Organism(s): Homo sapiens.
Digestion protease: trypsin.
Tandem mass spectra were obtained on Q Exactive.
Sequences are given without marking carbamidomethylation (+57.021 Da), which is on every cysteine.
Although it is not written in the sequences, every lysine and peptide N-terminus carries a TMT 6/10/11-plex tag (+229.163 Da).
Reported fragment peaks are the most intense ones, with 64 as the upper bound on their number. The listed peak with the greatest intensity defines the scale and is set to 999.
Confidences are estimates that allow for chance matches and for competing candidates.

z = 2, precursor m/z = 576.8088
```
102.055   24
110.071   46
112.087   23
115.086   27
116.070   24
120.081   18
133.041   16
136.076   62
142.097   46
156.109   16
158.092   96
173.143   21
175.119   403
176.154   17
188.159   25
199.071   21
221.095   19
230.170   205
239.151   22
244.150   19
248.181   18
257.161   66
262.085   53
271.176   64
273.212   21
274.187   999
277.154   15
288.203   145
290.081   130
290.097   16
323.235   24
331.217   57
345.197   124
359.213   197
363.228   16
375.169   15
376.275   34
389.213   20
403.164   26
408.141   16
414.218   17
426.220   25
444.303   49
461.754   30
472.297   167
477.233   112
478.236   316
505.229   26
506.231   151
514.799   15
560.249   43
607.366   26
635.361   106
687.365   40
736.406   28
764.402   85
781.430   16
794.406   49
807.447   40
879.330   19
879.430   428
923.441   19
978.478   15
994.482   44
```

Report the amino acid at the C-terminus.
Arginine, symbol R.

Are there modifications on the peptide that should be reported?
No modifications to list.

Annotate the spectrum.
y1	175.119
y2	274.187
y3	389.213
y6	794.406
b1	359.213
b2	472.297
b3	635.361
b4	764.402
b5	879.430
y1-NH3	158.092
y2-NH3	257.161
a1	331.217
a2	444.303
a3	607.366
a4	736.406
int LY	277.154
int YED	408.141
imm(E)	102.055
imm(R-NH3)	112.087
imm(Y)	136.076
intact tag	230.170

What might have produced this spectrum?
ELYEDVR (confident)

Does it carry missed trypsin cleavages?
No, none.